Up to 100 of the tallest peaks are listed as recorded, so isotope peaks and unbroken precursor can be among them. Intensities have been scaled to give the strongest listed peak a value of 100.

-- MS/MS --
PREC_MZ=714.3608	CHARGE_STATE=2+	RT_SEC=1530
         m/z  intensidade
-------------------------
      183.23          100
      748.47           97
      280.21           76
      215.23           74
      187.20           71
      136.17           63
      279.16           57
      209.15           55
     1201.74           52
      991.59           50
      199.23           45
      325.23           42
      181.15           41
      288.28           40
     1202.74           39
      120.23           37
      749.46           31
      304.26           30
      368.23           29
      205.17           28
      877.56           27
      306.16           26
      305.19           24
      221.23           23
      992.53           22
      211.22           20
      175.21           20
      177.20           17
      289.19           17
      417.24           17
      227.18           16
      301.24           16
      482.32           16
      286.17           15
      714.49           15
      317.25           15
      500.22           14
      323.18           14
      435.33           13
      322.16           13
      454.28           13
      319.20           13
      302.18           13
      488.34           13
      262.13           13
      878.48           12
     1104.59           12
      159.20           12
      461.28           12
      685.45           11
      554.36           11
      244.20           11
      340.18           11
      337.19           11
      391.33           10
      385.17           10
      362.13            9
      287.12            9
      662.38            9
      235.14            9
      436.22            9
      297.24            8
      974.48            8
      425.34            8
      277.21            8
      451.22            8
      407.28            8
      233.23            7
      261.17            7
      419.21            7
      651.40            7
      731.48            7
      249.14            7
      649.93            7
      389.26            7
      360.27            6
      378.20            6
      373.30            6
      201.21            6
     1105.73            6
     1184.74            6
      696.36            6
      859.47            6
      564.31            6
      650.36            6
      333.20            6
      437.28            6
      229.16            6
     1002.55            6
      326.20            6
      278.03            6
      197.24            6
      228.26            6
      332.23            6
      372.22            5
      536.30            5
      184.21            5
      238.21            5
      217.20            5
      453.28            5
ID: EPPINEPYAEIR (99%)
Chemical formula: C64H98N16O21; Monoisotopic mass: 1426.7092 Da; Error: -1.5 ppm; Bond coverage: 11 of 11; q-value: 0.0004; Protein match: MICOS complex subunit MIC60 (408548, A0A7M7LQI1); Protein's organism: Apis mellifera; Order not fixed by the main ion series: none
Assignments: 175.21 y1+ | 288.28 y2+ | 417.24 y3+ | 488.34 y4+ | 651.40 y5+ | 748.47 y6+ | 877.56 y7+ | 991.59 y8+ | 1104.59 y9+ | 1201.74 y10+ | 649.93 y11++ | 227.18 b2+ | 437.28 b4+ | 731.48 y6-NH3+ | 859.47 y7-H2O+ | 1184.74 y10-NH3+ | 209.15 b2-H2O+ | 306.16 b3-H2O+ | 419.21 b4-H2O+ | 662.38 b6-H2O+ | 199.23 a2+ | 136.17 imm(Y) | 749.46 y6+ isotope | 878.48 y7+ isotope | 992.53 y8+ isotope | 1105.73 y9+ isotope | 1202.74 y10+ isotope

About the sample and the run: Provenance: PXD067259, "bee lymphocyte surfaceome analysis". Biological source: Apis mellifera. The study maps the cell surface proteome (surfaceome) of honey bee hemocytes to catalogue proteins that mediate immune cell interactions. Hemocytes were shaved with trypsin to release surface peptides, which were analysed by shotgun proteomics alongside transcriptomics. Recorded for this sample: material: hemocytes; extract: cell-surface tryptic shaving peptides. Peptides were produced with trypsin as the protease. Instrument: Orbitrap Exploris 240 (fragmentation by HCD). Fragment masses are of low resolution, good to about 0.5 m/z.